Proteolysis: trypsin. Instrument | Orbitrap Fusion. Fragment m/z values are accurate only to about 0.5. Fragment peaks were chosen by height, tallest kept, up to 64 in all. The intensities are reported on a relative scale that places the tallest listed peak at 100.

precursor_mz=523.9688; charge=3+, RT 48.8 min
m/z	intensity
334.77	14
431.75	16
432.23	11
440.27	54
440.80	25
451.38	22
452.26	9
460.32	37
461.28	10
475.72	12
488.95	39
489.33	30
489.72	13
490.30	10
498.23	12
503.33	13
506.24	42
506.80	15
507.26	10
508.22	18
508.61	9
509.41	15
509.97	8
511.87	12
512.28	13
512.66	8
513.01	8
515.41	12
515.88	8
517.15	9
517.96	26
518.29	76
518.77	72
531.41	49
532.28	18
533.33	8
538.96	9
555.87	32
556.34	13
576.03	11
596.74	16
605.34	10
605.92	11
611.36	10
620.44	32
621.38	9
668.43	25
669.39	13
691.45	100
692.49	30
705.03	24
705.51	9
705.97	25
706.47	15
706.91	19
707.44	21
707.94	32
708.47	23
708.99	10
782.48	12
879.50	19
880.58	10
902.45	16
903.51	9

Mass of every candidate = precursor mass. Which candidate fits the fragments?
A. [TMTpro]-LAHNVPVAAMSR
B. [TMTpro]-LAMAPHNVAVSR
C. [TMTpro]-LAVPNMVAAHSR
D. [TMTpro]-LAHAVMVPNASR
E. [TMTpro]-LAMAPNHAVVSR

E, [TMTpro]-LAMAPNHAVVSR.

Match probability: 0.99
Peak labels: y4+ 460.32 | y5+ 531.41 | y6+ 668.43 | y6++ 334.77 | y7+ 782.48 | y8+ 879.50 | y8++ 440.27 | y9++ 475.72 | b2+ 489.33 | b3+ 620.44 | b4+ 691.45 | b6+ 902.45 | b8++ 555.87 | b9++ 605.34 | precursor-H2O+++ 518.29 | y4+ 13C 461.28 | y5+ 13C 532.28 | b3+ 13C 621.38 | y6+ 13C 669.39 | b4+ 13C 692.49 | y8+ 13C 880.58 | b6+ 13C 903.51